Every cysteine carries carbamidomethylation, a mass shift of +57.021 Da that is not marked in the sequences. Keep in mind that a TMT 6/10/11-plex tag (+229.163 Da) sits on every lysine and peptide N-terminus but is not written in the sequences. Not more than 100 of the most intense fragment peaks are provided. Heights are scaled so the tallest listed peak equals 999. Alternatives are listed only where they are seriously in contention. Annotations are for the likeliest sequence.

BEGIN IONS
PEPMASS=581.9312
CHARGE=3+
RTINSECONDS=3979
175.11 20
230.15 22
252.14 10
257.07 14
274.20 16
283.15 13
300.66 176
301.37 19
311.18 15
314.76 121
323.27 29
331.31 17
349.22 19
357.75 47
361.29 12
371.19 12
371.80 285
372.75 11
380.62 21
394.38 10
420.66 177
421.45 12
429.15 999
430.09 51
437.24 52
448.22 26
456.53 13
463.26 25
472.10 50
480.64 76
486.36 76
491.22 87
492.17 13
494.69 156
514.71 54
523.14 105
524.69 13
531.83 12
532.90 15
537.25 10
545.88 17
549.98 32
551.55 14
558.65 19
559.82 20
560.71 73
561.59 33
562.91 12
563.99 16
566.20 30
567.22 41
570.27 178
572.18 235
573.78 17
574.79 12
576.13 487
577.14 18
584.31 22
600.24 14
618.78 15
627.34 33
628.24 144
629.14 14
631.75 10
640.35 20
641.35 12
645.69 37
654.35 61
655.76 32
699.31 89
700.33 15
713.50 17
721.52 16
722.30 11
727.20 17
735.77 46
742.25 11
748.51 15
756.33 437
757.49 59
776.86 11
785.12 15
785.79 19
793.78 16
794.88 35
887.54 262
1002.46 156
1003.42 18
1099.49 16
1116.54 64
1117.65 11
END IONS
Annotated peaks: y1 +R 175.11; y3 +YV 437.24; y4 +F 584.31; y5 +D 699.31; y6 +G 756.33; y7 +M 887.54; y8 +D 1002.46; y9 +N 1116.54; y10++ +H 627.34; b2 +TC 491.22; b3 +H 628.24; b3++ 314.76; b4++ +N 371.80; b5++ +D 429.15; b6++ +M 494.69; b7++ +G 523.14; b9++ +DF 654.35; b10++ +Y 735.77; y4-H2O 566.20; y4-NH3 567.22; a2 463.26; b8-NH3++ or b8-H2O++ 572.18; p-H2O+++ 576.13; b2 M+1 492.17; b3 M+1 629.14; y5 M+1 700.33; y6 M+1 757.49; y8 M+1 1003.42; y9 M+1 1117.65
Assignment: TCHNDMGDFYVR
Assignment confidence: 99%
Competing matches: none
Mods: only the fixed ones
Error: +0.6 ppm
Cleavages seen: 10 of 11
Source protein: COP9 signalosome complex subunit 1 (PAPYR_806, A0ABQ8UWF7)
Neutral mass: 1742.772 Da
Residues the ladder does not order: T1-C2

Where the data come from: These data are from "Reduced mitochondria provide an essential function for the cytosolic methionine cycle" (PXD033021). Organism of origin: Paratrimastix pyriformis. Conditions of this sample: material: cells; tmt channels: differential centrifugation subcellular fractions (LOPIT). Proteolysis: trypsin. Recorded with CID fragmentation (instrument: Orbitrap Fusion). The fragment scans are low resolution (about ±0.5 m/z).